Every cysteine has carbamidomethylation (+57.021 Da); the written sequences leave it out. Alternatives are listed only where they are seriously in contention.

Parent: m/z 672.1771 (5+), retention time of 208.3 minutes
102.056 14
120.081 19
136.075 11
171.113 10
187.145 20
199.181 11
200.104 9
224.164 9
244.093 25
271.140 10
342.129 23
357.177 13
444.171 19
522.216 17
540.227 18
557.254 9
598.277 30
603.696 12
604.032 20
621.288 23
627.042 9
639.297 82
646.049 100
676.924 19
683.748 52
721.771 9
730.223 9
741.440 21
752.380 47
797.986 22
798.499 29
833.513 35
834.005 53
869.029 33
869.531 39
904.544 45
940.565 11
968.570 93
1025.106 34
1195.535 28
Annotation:
  676.92 y12^2
  741.44 y13^2
  797.99 y14^2
  833.51 y15^2
  869.03 y16^2
  904.54 y17^2
  627.04 y18^3
  968.57 y19^2
  646.05 y19^3
  1025.11 y20^2
  683.75 y20^3
  342.13 b3
  540.23 b5
  639.30 b6
  752.38 b7
  1195.54 b11
  522.22 b5-H2O
  621.29 b6-H2O
  171.11 int. LG
  200.10 int. GAA
  244.09 int. EN
  271.14 int. GAAA
  357.18 int. NEL
  444.17 int. AENE
  102.06 imm. E
  869.53 y16^2 isotope
Peptide matches:
#1 PEDPTVIAENELLGAAAAIEAAAKKLEQLKPR [0.90]
PTMs: none | Protein match: Talin-1 (TLN1, Q9Y490) | Position in protein: 2298-2329 | Organism: Homo sapiens

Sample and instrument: The sample analysed here came from Homo sapiens. Experimental condition: material: prostate tissue, FFPE radical prostatectomy; extract: whole cell protein extract, FASP digest; method: super-SILAC spike-in, SAX fractionation, Q Exactive. Fragmentation method: HCD.